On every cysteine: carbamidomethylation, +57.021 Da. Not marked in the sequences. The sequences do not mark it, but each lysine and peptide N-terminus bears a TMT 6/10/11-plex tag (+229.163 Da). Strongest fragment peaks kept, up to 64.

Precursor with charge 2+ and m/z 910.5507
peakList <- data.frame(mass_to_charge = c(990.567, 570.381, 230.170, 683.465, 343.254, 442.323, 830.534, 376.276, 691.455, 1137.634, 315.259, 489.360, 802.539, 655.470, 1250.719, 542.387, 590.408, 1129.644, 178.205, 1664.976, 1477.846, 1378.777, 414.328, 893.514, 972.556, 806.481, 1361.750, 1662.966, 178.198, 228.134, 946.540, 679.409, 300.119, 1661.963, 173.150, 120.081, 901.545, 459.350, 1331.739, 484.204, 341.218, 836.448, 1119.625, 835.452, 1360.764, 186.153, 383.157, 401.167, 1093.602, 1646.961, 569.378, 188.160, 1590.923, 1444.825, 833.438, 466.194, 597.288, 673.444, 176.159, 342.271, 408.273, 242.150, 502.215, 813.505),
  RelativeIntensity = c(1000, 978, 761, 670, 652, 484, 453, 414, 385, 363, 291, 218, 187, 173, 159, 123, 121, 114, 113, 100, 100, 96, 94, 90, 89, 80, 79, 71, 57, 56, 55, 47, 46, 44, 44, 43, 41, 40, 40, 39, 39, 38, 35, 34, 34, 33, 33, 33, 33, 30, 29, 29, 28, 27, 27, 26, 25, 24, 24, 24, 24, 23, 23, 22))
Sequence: LVQLFPSDTTLK
P(correct): 99%
Chemical formula: C79[13C]8H144N16[15N]2O23 | Calculated mass: 1819.0861 Da | Share of listed intensity explained: 89% | Bonds covered: 11 of 11 | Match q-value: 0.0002 | From protein: Aspartyl/asparaginyl beta-hydroxylase (Asph, Q8BSY0) | Precursor neutral mass: 1819.087 Da
Annotation: {"Imm-F": 120.081, "internal VQ": 228.134, "tag ion": 230.170, "internal QL": 242.150, "internal PSD": 300.119, "a1": 315.259, "internal VQL": 341.218, "b1": 343.254, "y1": 376.276, "internal PSDT": 401.167, "a2": 414.328, "b2": 442.323, "y2": 489.360, "internal PSDTT": 502.215, "a3": 542.387, "b3": 570.381, "y3": 590.408, "a4": 655.470, "y4-H2O": 673.444, "b4": 683.465, "y4": 691.455, "a5": 802.539, "y5": 806.481, "b5-NH3": 813.505, "b5": 830.534, "y6": 893.514, "p-H2O++": 901.545, "y7-H2O": 972.556, "y7": 990.567, "y8-H2O": 1119.625, "b8": 1129.644, "y8": 1137.634, "y9": 1250.719, "b10": 1331.739, "y10-H2O": 1360.764, "y10-NH3": 1361.750, "y10": 1378.777, "b11": 1444.825, "y11": 1477.846}

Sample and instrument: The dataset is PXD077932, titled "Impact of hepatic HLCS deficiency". The sample analysed here came from Mus musculus. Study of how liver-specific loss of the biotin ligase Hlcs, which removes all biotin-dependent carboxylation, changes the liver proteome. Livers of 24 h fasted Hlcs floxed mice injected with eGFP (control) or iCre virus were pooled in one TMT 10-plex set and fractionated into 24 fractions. Recorded for this sample: run type: fraction series; material: liver; genotype: Hlcs floxed; time: 24 h fasted; tmt mix: eGFP-injected control and iCre-injected Hlcs liver knockout; fraction: 12. Proteins were digested with trypsin. The spectra come from Orbitrap Fusion Lumos, and fragmentation was by HCD.